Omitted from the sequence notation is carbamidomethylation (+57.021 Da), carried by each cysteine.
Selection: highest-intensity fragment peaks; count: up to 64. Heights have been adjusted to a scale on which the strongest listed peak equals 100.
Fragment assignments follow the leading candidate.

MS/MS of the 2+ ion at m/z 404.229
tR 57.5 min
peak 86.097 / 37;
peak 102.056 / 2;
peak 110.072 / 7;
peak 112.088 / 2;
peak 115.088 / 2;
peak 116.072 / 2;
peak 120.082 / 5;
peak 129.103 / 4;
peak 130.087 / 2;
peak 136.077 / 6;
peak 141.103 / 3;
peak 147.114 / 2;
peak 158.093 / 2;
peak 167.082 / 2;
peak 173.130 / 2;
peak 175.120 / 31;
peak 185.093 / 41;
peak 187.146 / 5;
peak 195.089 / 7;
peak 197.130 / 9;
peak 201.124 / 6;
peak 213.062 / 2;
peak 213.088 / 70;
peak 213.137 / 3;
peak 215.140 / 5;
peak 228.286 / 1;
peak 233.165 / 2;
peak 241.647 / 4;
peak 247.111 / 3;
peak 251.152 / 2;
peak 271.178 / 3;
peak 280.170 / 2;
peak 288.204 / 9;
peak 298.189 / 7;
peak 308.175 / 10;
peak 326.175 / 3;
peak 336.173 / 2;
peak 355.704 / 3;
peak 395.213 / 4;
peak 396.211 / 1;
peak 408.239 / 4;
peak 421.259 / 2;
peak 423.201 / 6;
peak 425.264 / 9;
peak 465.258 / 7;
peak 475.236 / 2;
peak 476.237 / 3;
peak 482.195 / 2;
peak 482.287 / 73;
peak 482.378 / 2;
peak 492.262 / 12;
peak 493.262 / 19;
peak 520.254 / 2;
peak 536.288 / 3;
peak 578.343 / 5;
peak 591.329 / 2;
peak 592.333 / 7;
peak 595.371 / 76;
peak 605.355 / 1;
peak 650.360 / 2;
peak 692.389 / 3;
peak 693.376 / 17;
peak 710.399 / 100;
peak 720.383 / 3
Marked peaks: 175.12 is y1 +R, 288.20 is y2 +I, 425.26 is y3 +H, 482.29 is y4 +G, 241.65 is y4^2, 595.37 is y5 +I, 298.19 is y5^2, 710.40 is y6 +D, 355.70 is y6^2, 213.09 is b2 +PD, 326.18 is b3 +I, 520.25 is b5 +GH, 158.09 is y1-NH3, 271.18 is y2-NH3, 408.24 is y3-NH3, 465.26 is y4-NH3, 578.34 is y5-NH3, 692.39 is y6-H2O, 693.38 is y6-NH3, 185.09 is a2, 492.26 is a5, 195.09 is GH internal, 251.15 is HI internal, 308.18 is IGH internal, 421.26 is IGHI internal, 423.20 is DIGH internal, 86.10 is immonium L/I, 110.07 is immonium H, 112.09 is immonium R-NH3
Leading candidate: PDIGHIR
How sure: very strong
Molecular formula: C35H58N12O10
Explained intensity: 82%
Cleavages seen: 6 of 6
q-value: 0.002
Measured neutral mass: 806.443 Da
Termini: one end was not made by the enzyme

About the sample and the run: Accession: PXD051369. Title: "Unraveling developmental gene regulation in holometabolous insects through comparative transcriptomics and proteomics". The material is from Bombyx mori. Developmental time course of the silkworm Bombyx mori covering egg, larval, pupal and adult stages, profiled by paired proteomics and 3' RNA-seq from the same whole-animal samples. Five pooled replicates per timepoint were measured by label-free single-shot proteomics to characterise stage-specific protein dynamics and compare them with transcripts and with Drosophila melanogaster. Conditions of this sample: material: whole animal; time: egg, freshly laid (white); stage: egg. Digested with trypsin. Acquired on Orbitrap Exploris 480 with HCD.